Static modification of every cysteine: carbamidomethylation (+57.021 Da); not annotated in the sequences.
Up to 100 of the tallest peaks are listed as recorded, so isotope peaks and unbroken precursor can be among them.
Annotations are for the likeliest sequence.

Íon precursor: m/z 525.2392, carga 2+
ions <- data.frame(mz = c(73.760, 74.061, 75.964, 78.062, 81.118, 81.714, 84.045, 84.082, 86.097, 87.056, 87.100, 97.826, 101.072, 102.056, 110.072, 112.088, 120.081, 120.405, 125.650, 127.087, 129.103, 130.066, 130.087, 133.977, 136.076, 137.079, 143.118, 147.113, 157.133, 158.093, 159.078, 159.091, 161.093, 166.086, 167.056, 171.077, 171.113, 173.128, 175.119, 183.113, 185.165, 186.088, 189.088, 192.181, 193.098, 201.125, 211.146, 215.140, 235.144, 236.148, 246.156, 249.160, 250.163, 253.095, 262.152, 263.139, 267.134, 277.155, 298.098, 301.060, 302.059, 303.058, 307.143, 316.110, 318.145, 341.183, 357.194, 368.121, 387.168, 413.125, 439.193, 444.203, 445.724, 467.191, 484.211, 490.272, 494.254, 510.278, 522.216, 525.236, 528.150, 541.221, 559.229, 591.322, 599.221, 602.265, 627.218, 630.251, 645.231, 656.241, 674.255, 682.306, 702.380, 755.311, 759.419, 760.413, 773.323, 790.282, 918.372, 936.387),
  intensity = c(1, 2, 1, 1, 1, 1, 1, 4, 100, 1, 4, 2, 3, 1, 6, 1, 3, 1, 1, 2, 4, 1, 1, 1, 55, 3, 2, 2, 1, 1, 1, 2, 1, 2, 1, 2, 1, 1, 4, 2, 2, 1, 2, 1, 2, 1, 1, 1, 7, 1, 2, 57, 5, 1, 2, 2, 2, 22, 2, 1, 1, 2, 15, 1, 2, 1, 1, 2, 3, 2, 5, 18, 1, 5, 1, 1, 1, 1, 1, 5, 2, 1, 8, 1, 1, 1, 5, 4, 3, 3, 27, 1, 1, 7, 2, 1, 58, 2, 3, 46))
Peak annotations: 84.082 is immonium K-17 | 86.097 is immonium L/I | 87.100 is immonium L/I iso1 | 110.072 is immonium H | 129.103 is y1-18 | 130.087 is y1-17 | 136.076 is immonium Y | 137.079 is immonium Y iso1 | 147.113 is y1 | 235.144 is int YV-28 | 236.148 is int YV-28 iso1 | 249.160 is a2 | 250.163 is a2 iso1 | 253.095 is int DH | 263.139 is int YV | 277.155 is b2 | 298.098 is int HC | 307.143 is y2 | 368.121 is int DDH | 387.168 is y6(2+) | 413.125 is int DHC | 444.203 is y3 | 467.191 is int VDDH | 525.236 is precursor(2+) | 528.150 is int DDHC | 541.221 is y4-18 | 559.229 is y4 | 656.241 is y5-18 | 674.255 is y5 | 755.311 is y6-18 | 773.323 is y6 | 918.372 is y7-18 | 936.387 is y7
Peptide: IYVDDHCK
Confidence: 99%
Modifications: only the fixed ones | Molecular formula: C45H68N12O15S | Calculated monoisotopic mass: 1048.4648 Da | Bond coverage: 7 of 7 | Source protein: Dihydrolipoyl dehydrogenase (lpdG, Q9I3D1) | Neutral mass: 1048.464 Da | Specificity: one end was not made by the enzyme

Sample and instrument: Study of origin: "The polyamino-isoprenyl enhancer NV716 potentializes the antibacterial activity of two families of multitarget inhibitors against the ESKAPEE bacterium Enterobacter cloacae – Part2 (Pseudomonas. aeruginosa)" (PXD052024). The specimen is from Pseudomonas aeruginosa BWHPSA046. Sample details: strain: PAO1; material: total cell lysate; extract: streptavidin enrichment of desthiobiotin-clicked proteins. For digestion, trypsin was used. The mass spectrometer used for acquisition was Q Exactive Plus. Where isotope peaks gave a fragment's charge, it was converted to its singly charged m/z.